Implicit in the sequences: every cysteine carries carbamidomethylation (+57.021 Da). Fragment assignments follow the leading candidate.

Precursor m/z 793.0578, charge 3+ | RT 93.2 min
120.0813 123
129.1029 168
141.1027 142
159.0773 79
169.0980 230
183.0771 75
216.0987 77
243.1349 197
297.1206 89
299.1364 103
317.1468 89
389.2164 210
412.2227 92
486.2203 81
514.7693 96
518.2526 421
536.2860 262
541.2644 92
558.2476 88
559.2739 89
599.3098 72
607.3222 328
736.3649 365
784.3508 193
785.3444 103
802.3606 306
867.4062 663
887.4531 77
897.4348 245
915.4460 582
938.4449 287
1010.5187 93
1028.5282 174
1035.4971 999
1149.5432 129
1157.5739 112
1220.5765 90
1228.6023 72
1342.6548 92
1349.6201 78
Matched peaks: 389.2164 y4, 536.2860 y5, 607.3222 y6, 736.3649 y7, 867.4062 y8, 938.4449 y9, 1035.4971 y10, 518.2526 y10^2, 1149.5432 y11, 1220.5765 y12, 1349.6201 y13, 159.0773 b2, 216.0987 b3, 317.1468 b4, 559.2739 b6, 802.3606 b8, 915.4460 b9, 1028.5282 b10, 1157.5739 b11, 1228.6023 b12, 1342.6548 b13, 129.1029 y1-18, 299.1364 b4-18, 412.2227 b5-18, 541.2644 b6-18, 784.3508 b8-18, 897.4348 b9-18, 1010.5187 b10-18, 887.4531 a9, 141.1027 int(PA-28), 169.0980 int(PA), 243.1349 int(LE), 486.2203 int(LEDQ), 120.0813 imm F
Putative peptide: TGGTLEDQIIEANPAMEAFGNAK [confident]
PTMs: none; Calculated mass: 2376.1267 Da; Explained intensity: 93%; Backbone bonds with an ion: 16 of 22; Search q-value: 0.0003; Neutral mass: 2376.152 Da; Order taken from the database: T1-G2, L5-E6, D7-Q8, G20-K23

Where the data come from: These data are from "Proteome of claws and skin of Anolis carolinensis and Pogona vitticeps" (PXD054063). Species in the dataset: Anolis carolinensis and Pogona vitticeps. Sample details: material: back skin. enzyme=trypsin. Spectra were recorded on Orbitrap Exploris 480 using HCD fragmentation.